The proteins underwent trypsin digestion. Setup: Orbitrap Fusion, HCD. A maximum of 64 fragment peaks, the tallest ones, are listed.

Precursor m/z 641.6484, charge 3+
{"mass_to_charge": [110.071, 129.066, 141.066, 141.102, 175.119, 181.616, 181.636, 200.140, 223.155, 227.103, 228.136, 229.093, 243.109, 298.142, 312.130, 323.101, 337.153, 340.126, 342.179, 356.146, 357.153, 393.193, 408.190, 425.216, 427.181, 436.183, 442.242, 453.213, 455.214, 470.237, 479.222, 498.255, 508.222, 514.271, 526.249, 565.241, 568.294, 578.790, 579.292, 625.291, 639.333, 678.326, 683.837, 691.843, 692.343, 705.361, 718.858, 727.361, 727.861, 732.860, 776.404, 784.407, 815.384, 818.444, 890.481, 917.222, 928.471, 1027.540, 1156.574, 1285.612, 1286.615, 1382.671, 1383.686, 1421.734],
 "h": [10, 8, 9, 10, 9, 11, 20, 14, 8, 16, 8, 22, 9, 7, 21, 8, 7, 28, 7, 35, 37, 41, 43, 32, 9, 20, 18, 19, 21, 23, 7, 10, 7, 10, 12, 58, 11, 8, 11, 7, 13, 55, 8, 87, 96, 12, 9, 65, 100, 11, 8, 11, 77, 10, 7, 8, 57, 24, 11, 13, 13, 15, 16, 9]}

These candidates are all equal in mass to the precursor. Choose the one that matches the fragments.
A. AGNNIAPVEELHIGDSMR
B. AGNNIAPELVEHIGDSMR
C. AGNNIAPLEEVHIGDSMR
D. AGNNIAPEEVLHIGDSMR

D, which is AGNNIAPEEVLHIGDSMR. Matched b and y ions stand at 16 for A, 17 for B, 15 for C and 20 for D.

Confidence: 0.99
Fragment assignments: imm(H) (110.071), b2 (129.066), y1 (175.119), int(NI-CO) (200.140), int(PE) (227.103), int(NI) (228.136), int(NN) (229.093), b3 (243.109), int(APE) (298.142), b4-NH3 (340.126), int(NNI) (342.179), int(PEE) (356.146), b4 (357.153), y3 (393.193), y7++ (408.190), int(APEE) (427.181), a5 (442.242), b5-NH3 (453.213), int(PEEV) (455.214), b5 (470.237), y4 (508.222), y9++ (514.271), y5 (565.241), y10++ (578.790), y10++ M+1 (579.292), y6 (678.326), y12++ (691.843), y12++ M+1 (692.343), int(PEEVLH) (705.361), y13++ (727.361), y13++ M+1 (727.861), y7 (815.384), y8 (928.471), y9 (1027.540), y10 (1156.574), y11 (1285.612), y11 M+1 (1286.615), y12 (1382.671), y12 M+1 (1383.686)